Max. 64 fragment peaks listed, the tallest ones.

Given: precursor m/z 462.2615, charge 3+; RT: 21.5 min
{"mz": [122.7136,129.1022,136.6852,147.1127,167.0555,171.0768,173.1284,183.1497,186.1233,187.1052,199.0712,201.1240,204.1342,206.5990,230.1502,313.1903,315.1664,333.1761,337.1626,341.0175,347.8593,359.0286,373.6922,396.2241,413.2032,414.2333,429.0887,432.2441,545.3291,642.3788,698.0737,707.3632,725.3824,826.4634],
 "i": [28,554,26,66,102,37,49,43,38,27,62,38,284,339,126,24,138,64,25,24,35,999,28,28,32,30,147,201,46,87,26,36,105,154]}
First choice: ESITKPSPIVEGK
Posterior probability: 0.99
Modified residues: none | Error: +1.2 ppm | Bond coverage: 7 of 12 | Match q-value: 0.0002 | Residues the ladder does not order: E1-K5, P6-S7
What each peak is: 129.10 = y1-H2O, 204.13 = y2, 432.24 = y4, 826.46 = y8, 315.17 = y3-H2O, 725.38 = b7-H2O, 642.38 = y6, 147.11 = y1, 333.18 = y3, 199.07 = b2-H2O, 545.33 = y5, 186.12 = y2-H2O, 413.20 = b4-H2O, 414.23 = y4-H2O, 187.11 = y2-NH3

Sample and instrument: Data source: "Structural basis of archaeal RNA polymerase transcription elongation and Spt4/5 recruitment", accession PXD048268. The biological material was derived from Pyrococcus furiosus. Sample conditions: strain: HisOnly; material: His-tag affinity eluate from cell lysate; genotype: plasmid expressing 6xHis-tag only; treatment: pulldown bait: His-tag only (control); time: 12 hours growth; medium: half-strength SME with yeast extract, peptone, pyruvate; setting: 95 °C, anaerobic. Protease: trypsin. Data were collected on Q Exactive HF.